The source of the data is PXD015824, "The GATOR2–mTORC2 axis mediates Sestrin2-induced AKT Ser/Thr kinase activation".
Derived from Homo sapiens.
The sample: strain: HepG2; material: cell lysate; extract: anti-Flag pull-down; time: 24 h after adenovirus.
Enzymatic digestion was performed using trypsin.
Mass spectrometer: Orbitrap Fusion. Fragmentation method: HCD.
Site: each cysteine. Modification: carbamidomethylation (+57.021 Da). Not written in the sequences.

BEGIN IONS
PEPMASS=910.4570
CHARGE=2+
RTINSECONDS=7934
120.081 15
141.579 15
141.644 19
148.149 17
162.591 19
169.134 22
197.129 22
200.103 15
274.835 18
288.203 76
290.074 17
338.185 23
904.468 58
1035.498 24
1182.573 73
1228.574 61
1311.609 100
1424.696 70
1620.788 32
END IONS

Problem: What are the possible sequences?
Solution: AQPVIEFMCEVLDIR, probability 99%

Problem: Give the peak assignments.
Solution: 1311.609 is y10; 288.203 is y2; 1182.573 is y9; 1424.696 is y11; 904.468 is y7; 1035.498 is y8; 169.134 is int. PV-28; 197.129 is int. PV; 200.103 is b2; 120.081 is imm F

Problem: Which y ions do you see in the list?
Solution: y2, y7, y8, y9, y10 and y11.

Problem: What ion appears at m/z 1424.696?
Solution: The peak at m/z 1424.696 is y11: the last 11 residues (IEFMCEVLDIR), charge 1+.

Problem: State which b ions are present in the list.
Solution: b2.